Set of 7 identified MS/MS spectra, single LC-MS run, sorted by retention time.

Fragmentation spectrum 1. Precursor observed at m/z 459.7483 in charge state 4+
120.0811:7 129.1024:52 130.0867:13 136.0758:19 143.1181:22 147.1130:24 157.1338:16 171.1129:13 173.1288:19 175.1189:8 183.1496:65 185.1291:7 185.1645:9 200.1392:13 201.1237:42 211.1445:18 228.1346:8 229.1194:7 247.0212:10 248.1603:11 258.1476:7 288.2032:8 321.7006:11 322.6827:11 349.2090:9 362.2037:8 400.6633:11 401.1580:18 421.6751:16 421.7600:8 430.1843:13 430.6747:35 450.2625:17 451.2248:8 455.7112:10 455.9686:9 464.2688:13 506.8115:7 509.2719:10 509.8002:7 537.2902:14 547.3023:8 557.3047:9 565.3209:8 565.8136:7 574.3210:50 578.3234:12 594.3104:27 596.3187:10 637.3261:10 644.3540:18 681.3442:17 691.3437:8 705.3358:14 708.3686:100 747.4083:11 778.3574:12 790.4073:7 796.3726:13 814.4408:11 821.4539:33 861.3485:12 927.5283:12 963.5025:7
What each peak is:
y1: 147.1130
y2: 248.1603
y3: 349.2090
y4: 450.2625
y5: 537.2902
y6: 594.3104
y7: 681.3442
y8: 796.3726
b2²⁺: 129.1024
b5: 557.3047
b9: 927.5283
b9²⁺: 464.2688
b11²⁺: 578.3234
y1-NH3: 130.0867
y8-H2O: 778.3574
int. GIS: 258.1476
Candidate sequences:
1. KKQDGISLGLDSGSTTTK, 0.99
Calculated monoisotopic mass: 1834.9636 Da
Cleavages seen: 11 of 17
Source protein: 2-hydroxyglutaryl-CoA dehydratase (Component A) related protein (MMP0608, Q6LZL6)
Observed mass: 1834.964 Da

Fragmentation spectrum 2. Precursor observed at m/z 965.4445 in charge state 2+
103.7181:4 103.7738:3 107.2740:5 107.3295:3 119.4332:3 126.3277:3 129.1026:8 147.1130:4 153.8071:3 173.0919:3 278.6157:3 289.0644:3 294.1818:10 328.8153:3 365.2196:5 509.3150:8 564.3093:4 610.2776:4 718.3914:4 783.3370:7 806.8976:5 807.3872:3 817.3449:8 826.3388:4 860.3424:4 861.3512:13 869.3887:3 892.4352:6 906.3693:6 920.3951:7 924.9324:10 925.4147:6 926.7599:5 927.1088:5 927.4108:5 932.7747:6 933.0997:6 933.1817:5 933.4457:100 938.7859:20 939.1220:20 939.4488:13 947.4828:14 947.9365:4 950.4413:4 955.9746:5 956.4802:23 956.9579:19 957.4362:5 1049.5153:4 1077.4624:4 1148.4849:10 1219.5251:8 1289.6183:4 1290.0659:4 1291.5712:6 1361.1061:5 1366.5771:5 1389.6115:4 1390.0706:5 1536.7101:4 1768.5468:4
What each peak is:
y1: 147.1130
y2: 294.1818
y3: 365.2196
y5: 564.3093
b7: 817.3449
b9: 1077.4624
b10: 1148.4849
b11: 1219.5251
b11²⁺: 610.2776
b12: 1366.5771
b14²⁺: 783.3370
y1-H2O: 129.1026
y7-CH4SO: 718.3914
parent-CH4SO²⁺: 933.4457
Candidate sequences:
1. NQRDESSPYAAM[Oxidation]QAAFK, 0.90
Calculated monoisotopic mass: 1928.8687 Da
Cleavages seen: 8 of 16
Source protein: Small ribosomal subunit protein uS11 (rps11, Q6LXM9)
Observed mass: 1928.874 Da

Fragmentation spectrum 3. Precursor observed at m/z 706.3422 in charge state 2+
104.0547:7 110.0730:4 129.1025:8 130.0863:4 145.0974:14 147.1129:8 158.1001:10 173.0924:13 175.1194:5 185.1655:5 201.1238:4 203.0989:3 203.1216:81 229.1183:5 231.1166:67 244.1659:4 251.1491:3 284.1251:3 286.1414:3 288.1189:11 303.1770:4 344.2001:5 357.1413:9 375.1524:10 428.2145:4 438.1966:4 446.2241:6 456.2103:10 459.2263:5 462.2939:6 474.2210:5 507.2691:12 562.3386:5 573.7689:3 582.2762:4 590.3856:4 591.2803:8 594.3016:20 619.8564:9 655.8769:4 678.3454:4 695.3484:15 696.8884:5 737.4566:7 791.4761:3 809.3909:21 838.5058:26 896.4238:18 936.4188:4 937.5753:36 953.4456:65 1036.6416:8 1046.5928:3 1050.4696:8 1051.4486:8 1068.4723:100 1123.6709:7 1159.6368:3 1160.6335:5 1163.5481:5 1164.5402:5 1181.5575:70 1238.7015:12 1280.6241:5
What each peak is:
y1: 175.1194
y2: 303.1770
y4: 507.2691
y5: 594.3016
y6: 695.3484
y7: 809.3909
y8: 896.4238
y9: 953.4456
y10: 1068.4723
y11: 1181.5575
y11²⁺: 591.2803
y12: 1280.6241
b2: 231.1166
b3: 344.2001
b4: 459.2263
y9-NH3: 936.4188
y10-H2O: 1050.4696
y10-NH3: 1051.4486
y11-H2O: 1163.5481
y11-NH3: 1164.5402
y11-H2O²⁺: 582.2762
a2: 203.1216
int. ID-CO: 201.1238
int. ID: 229.1183
int. IDG: 286.1414
immonium M: 104.0547
Candidate sequences:
1. MVIDGSNTSGFQR, 0.99
Calculated monoisotopic mass: 1410.6562 Da
Cleavages seen: 11 of 12
Source protein: Glutamyl-tRNA(Gln) amidotransferase subunit E (gatE, Q6LXT2)
Observed mass: 1410.670 Da

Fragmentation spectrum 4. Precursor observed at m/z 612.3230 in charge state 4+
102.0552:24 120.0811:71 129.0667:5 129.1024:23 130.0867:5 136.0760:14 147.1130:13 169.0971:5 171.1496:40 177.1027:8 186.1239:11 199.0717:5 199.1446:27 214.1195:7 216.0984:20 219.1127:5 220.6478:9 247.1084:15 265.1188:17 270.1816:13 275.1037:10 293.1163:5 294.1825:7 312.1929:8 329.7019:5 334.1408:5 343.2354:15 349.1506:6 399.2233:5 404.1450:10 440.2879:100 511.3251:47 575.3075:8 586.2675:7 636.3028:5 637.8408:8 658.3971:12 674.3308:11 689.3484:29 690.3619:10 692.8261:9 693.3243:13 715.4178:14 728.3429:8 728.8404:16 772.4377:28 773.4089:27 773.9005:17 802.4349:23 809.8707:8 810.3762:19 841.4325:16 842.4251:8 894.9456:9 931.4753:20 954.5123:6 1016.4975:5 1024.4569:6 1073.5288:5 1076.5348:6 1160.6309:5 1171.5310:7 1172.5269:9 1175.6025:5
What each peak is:
y1: 147.1130
y3: 343.2354
y4: 440.2879
y4²⁺: 220.6478
y5: 511.3251
y6: 658.3971
y6²⁺: 329.7019
y7: 715.4178
y8: 772.4377
y10: 1016.4975
y11: 1073.5288
b2: 199.1446
b3: 270.1816
b4: 399.2233
b11: 1160.6309
b12²⁺: 637.8408
b15²⁺: 773.4089
b18²⁺: 894.9456
y1-H2O: 129.1024
y1-NH3: 130.0867
y17-H2O²⁺: 841.4325
a2: 171.1496
int. AP: 169.0971
int. GK: 186.1239
int. VN: 214.1195
int. FA: 219.1127
int. PPV: 294.1825
immonium E: 102.0552
immonium F: 120.0811
immonium Y: 136.0760
Candidate sequences:
1. VVAEKYGKDAVNVGDEGGFAPPVK, 0.99
Calculated monoisotopic mass: 2445.2540 Da
Cleavages seen: 15 of 23
Source protein: Enolase (eno, Q6M075)
Observed mass: 2445.263 Da
Another precursor seems to contribute: EYELNEDLAK [z=2] - b2 293.1163, y5 575.3075, y6 689.3484, y7 802.4349, y8 931.4753

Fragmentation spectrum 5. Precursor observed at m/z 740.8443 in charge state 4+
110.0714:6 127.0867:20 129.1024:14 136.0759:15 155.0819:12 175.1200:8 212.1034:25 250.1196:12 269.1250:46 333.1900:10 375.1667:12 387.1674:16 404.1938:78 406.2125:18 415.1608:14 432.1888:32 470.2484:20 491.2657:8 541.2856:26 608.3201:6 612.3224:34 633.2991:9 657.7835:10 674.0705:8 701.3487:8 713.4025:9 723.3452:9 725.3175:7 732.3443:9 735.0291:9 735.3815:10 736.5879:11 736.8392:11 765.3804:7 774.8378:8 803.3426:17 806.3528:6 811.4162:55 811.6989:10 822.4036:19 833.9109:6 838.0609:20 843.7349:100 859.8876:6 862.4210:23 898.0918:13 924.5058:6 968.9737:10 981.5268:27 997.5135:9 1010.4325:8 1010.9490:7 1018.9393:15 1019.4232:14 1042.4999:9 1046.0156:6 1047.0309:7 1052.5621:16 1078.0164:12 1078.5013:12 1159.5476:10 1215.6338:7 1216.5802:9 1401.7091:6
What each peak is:
y1: 175.1200
y3: 333.1900
y4: 470.2484
y5: 541.2856
y6: 612.3224
y8: 811.4162
y8²⁺: 406.2125
y9: 924.5058
y10: 981.5268
y10²⁺: 491.2657
y11: 1052.5621
y12: 1215.6338
y12²⁺: 608.3201
y14: 1401.7091
y14²⁺: 701.3487
y15²⁺: 765.3804
y16²⁺: 833.9109
y17²⁺: 862.4210
y19²⁺: 968.9737
y20²⁺: 1042.4999
y21²⁺: 1078.0164
y22²⁺: 1159.5476
y23²⁺: 1216.5802
y24³⁺: 843.7349
y25³⁺: 898.0918
b2: 155.0819
b3: 269.1250
b4: 432.1888
b7: 806.3528
b19²⁺: 1018.9393
y7-NH3: 723.3452
y21-CH4SO²⁺: 1046.0156
b4-NH3: 415.1608
b19-NH3²⁺: 1010.4325
a2: 127.0867
a4: 404.1938
parent-NH3⁴⁺: 736.5879
int. PN: 212.1034
int. PNY: 375.1667
immonium H: 110.0714
immonium Y: 136.0759
parent-NH3⁴⁺ 13C: 736.8392
Candidate sequences:
1. GPNYPNYAM[Oxidation]NVGHQGEYAGIAQAAHSAR, 0.99
Calculated monoisotopic mass: 2959.3420 Da
Cleavages seen: 22 of 27
Source protein: Methyl-coenzyme M reductase subunit alpha (mcrA, Q6LWZ5)
Observed mass: 2959.348 Da

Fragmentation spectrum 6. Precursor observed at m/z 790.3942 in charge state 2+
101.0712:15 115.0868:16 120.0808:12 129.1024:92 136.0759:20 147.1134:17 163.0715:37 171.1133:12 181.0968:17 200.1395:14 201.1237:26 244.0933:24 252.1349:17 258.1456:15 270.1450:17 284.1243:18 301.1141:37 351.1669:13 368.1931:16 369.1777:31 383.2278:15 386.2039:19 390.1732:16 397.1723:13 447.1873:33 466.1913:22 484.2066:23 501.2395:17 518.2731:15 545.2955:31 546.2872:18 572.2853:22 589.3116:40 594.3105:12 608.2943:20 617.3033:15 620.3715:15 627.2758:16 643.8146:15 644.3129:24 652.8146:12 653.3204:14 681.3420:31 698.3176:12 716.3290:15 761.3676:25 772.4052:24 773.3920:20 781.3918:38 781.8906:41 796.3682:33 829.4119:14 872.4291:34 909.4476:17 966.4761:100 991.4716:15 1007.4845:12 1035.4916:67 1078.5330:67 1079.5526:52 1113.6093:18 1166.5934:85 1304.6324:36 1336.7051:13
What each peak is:
y1: 147.1134
y6: 594.3105
y7: 681.3420
y8: 796.3682
y9: 909.4476
y10: 966.4761
y11: 1079.5526
y12: 1166.5934
y14: 1336.7051
b2: 244.0933
b3: 301.1141
y1-H2O: 129.1024
y8-NH3²⁺: 390.1732
b4-NH3: 397.1723
b5-NH3: 484.2066
b7-H2O: 653.3204
a1: 101.0712
parent-H2O²⁺: 781.3918
parent-NH3²⁺: 781.8906
int. GIS: 258.1456
Candidate sequences:
1. QDGISLGLDSGSTTTK, 0.99
Calculated monoisotopic mass: 1578.7737 Da
Cleavages seen: 10 of 15
Source protein: 2-hydroxyglutaryl-CoA dehydratase (Component A) related protein (MMP0608, Q6LZL6)
Observed mass: 1578.774 Da

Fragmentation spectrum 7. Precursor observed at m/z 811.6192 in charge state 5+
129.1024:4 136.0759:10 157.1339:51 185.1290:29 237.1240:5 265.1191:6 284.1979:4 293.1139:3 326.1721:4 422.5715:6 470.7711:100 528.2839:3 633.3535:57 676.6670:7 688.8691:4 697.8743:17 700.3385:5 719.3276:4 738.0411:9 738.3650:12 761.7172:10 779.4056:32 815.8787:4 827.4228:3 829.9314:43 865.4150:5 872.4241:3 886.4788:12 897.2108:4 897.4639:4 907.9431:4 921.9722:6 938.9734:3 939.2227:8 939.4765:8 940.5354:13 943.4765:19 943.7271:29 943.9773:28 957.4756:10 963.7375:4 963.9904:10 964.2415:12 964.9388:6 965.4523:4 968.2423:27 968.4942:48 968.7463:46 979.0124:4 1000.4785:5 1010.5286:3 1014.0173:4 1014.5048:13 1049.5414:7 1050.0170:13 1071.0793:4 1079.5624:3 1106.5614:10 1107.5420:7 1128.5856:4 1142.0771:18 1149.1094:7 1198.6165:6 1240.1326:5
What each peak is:
y8: 940.5354
y8²⁺: 470.7711
y9²⁺: 528.2839
y11²⁺: 633.3535
y11³⁺: 422.5715
y12²⁺: 697.8743
y13²⁺: 779.4056
y14²⁺: 829.9314
y15²⁺: 886.4788
y17²⁺: 979.0124
y19²⁺: 1071.0793
y21²⁺: 1149.1094
y30³⁺: 1079.5624
y31³⁺: 1128.5856
b2: 185.1290
b3: 284.1979
b18²⁺: 907.9431
b19²⁺: 957.4756
b20²⁺: 1014.0173
b21²⁺: 1049.5414
b22²⁺: 1106.5614
b22³⁺: 738.0411
b23²⁺: 1142.0771
b23³⁺: 761.7172
b24²⁺: 1198.6165
y12-H2O²⁺: 688.8691
b9-NH3: 872.4241
b25-H2O²⁺: 1240.1326
a2: 157.1339
int. TY-CO: 237.1240
int. TY: 265.1191
int. YE: 293.1139
int. PID: 326.1721
immonium Y: 136.0759
Candidate sequences:
1. AIVGENSFAHESGIHAHGVLANALTYEPIDPEIVGNRR, 0.90
Calculated monoisotopic mass: 4053.0457 Da
Cleavages seen: 17 of 37
Source protein: 2-isopropylmalate synthase (leuA, Q6LYC8)
Observed mass: 4053.060 Da

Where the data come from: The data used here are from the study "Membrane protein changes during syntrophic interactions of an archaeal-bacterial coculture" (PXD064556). Species in the dataset: Nitratidesulfovibrio vulgaris str. Hildenborough and Methanococcus maripaludis S2. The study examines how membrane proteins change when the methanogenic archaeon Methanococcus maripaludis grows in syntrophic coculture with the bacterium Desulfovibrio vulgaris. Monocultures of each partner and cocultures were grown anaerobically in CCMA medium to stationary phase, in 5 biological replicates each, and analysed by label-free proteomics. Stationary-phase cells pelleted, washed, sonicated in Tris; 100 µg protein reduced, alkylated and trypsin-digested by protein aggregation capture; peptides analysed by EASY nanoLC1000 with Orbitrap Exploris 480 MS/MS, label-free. Sample conditions: treatment: monoculture; material: whole cells; medium: CCMA medium, anaerobic, 37 °C; time: stationary phase. The proteins were cleaved with trypsin. Fragmentation by HCD; spectra measured on Orbitrap Exploris 480.